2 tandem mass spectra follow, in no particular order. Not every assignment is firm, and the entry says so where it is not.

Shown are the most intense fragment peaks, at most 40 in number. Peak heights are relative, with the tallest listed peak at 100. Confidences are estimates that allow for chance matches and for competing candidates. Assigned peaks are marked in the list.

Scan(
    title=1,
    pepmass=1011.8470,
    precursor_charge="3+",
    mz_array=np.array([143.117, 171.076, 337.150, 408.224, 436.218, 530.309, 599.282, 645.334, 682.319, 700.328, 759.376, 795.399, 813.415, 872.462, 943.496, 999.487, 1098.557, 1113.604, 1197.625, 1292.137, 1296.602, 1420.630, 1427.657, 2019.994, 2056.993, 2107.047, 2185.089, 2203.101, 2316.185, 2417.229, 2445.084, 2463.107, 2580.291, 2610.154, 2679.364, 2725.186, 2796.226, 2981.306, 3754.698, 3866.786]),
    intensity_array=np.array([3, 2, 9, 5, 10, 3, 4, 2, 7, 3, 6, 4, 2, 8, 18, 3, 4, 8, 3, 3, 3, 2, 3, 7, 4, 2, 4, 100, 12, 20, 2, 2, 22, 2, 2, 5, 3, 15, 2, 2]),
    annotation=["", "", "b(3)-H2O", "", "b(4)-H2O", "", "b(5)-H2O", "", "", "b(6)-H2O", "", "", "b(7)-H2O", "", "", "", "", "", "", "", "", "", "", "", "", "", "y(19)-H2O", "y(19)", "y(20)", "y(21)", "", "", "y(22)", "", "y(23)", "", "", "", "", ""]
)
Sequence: EPQVYTLPPSQEEMTK[Methyl]NQVSLTC[Carbamidomethyl]LVK [15%]; EPQVYTLPPSQEEMTKNQVSLTC[Carbamidomethyl]LVK[Methyl] [10%]; anything else [75%]

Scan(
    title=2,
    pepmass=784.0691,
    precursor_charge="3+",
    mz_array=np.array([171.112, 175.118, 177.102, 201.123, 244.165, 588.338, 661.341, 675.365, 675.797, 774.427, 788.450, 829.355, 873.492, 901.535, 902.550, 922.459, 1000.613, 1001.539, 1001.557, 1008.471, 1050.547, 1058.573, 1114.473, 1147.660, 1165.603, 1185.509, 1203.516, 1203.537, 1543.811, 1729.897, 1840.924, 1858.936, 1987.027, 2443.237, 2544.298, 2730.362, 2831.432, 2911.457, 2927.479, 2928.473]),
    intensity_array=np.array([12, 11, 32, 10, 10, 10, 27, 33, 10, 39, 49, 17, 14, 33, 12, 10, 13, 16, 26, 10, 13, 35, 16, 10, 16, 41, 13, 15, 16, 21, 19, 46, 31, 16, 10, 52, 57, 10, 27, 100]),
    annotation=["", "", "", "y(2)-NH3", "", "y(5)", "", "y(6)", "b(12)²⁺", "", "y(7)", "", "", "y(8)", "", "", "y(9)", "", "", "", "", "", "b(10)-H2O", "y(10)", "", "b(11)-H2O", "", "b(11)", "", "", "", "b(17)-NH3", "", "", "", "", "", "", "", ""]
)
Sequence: N[Deamidated]NNEKDMALTAFVLISLQEAK [50%]; NN[Deamidated]NEKDMALTAFVLISLQEAK [25%]; NNN[Deamidated]EKDMALTAFVLISLQEAK [10%]

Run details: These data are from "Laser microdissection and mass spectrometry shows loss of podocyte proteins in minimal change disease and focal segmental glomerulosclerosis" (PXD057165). Sampled organism(s): Homo sapiens. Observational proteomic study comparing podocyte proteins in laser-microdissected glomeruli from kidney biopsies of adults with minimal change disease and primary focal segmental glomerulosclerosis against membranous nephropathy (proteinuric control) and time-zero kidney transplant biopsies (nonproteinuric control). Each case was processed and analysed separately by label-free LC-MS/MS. FFPE kidney sections on PEN slides, deparaffinized; glomeruli laser-microdissected; proteins extracted by heating at 98°C in Tris/zwittergent, reduced with TCEP, alkylated with iodoacetamide, digested with trypsin/LysC; label-free LC-MS/MS on Q Exactive. Sample conditions: material: kidney glomeruli (laser-microdissected, FFPE biopsy); clinical group: membranous nephropathy. Protease used: trypsin. Instrument of acquisition: Q Exactive.